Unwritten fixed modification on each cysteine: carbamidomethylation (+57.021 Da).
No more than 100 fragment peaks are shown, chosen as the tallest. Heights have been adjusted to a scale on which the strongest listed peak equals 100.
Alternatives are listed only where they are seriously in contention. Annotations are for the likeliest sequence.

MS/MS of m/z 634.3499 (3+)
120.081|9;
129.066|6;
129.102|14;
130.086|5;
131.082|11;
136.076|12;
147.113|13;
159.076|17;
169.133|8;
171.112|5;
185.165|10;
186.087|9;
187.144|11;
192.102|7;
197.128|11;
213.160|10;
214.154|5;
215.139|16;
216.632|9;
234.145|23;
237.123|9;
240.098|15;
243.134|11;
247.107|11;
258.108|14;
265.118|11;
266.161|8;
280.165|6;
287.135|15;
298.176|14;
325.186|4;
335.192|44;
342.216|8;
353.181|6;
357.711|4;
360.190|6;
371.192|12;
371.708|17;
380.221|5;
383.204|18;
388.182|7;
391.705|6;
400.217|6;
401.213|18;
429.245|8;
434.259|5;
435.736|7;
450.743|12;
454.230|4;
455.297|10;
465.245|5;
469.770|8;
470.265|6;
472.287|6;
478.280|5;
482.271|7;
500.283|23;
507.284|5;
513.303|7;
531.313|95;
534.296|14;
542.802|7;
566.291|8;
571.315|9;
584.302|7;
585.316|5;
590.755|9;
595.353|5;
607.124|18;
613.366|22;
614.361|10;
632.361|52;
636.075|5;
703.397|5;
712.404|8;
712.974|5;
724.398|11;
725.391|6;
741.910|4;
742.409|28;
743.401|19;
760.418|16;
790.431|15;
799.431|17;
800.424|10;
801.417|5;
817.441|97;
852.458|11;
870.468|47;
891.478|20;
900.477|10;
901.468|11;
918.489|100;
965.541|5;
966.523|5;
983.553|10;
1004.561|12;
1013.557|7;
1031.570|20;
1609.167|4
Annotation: 129.102 = y1-H2O; 130.086 = y1-NH3; 131.082 = a2; 147.113 = y1; 159.076 = b2; 169.133 = int PV-CO; 185.165 = int VL-CO; 186.087 = int GQ; 187.144 = int LT-CO; 197.128 = int PV; 213.160 = int VL; 215.139 = int LT; 234.145 = y2; 240.098 = int EQ-H2O; 243.134 = int LE; 258.108 = int EQ; 266.161 = y5 2+; 280.165 = int TPV-H2O; 287.135 = int TGQ; 298.176 = int TPV; 335.192 = y3; 342.216 = int K(+114.04)V; 353.181 = int LEQ-H2O; 371.192 = int LEQ; 371.708 = b6 2+; 383.204 = b3-H2O; 388.182 = int TGQT; 400.217 = y8-H2O 2+; 401.213 = b3; 429.245 = int SK(+114.04)V; 434.259 = y4; 435.736 = b7 2+; 450.743 = y9-H2O 2+; 455.297 = int K(+114.04)VL; 472.287 = a4; 482.271 = b4-H2O; 500.283 = b4; 507.284 = y10-H2O 2+; 513.303 = y5-H2O; 531.313 = y5; 542.802 = b9 2+; 571.315 = b10 2+; 595.353 = b5-H2O; 613.366 = b5; 632.361 = y6; 724.398 = b6-H2O; 741.910 = y14-H2O 2+; 742.409 = b6; 760.418 = y7; 799.431 = y8-H2O; 817.441 = y8; 852.458 = b7-H2O; 870.468 = b7; 900.477 = y9-H2O; 901.468 = y9-NH3; 918.489 = y9; 965.541 = b8-H2O; 966.523 = b8-NH3; 983.553 = b8; 1013.557 = y10-H2O; 1031.570 = y10
Proposed peptide: ASK(+114.04)VLEQLTGQTPVTSK - 0.99
Theoretical neutral mass: 1900.0266 Da; Error: +0.7 ppm; Matched intensity: 77%; Bonds covered: 15 of 16; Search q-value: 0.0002; Measured neutral mass: 1900.028 Da; Stretches of unproven order: A1-S2

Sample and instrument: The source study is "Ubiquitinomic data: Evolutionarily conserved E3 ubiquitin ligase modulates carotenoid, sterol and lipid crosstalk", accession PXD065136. The biological material was derived from Phaffia rhodozyma. Sample conditions: strain: CBS 6938; material: cells; time: 12 h culture; extract: K-ε-GG ubiquitin remnant peptide enrichment. Digest: trypsin. The spectra come from Q Exactive HF-X, and fragmentation was by HCD.